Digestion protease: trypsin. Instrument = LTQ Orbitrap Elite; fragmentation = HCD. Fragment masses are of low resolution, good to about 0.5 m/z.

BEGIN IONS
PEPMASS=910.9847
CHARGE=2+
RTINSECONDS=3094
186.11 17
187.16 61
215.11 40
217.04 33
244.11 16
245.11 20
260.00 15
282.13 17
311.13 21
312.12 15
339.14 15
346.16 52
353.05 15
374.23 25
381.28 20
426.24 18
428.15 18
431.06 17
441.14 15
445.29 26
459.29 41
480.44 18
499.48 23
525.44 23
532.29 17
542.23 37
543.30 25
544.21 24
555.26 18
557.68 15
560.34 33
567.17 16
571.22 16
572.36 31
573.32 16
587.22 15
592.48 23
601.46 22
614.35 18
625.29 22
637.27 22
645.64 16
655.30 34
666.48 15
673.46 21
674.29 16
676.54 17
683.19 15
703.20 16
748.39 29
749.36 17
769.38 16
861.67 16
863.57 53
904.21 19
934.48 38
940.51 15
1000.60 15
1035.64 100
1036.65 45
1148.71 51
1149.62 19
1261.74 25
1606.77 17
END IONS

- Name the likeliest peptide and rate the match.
  #1 TITDELITADGVFANIK (0.99)

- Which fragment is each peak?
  {"260.00": "y2", "374.23": "y3", "445.29": "y4", "592.48": "y5", "748.39": "y7", "863.57": "y8", "934.48": "y9", "1035.64": "y10", "1148.71": "y11", "1261.74": "y12", "1606.77": "y15", "215.11": "b2", "431.06": "b4", "560.34": "b5", "542.23": "b5-H2O", "655.30": "b6-H2O", "940.51": "b9-H2O", "187.16": "a2", "532.29": "a5", "673.46": "b6 or y6-H2O", "749.36": "y7 isotope", "1036.65": "y10 isotope", "1149.62": "y11 isotope"}

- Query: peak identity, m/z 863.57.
  m/z 863.57 is assigned as y8, that is, the last 8 residues (DGVFANIK), charge 1+.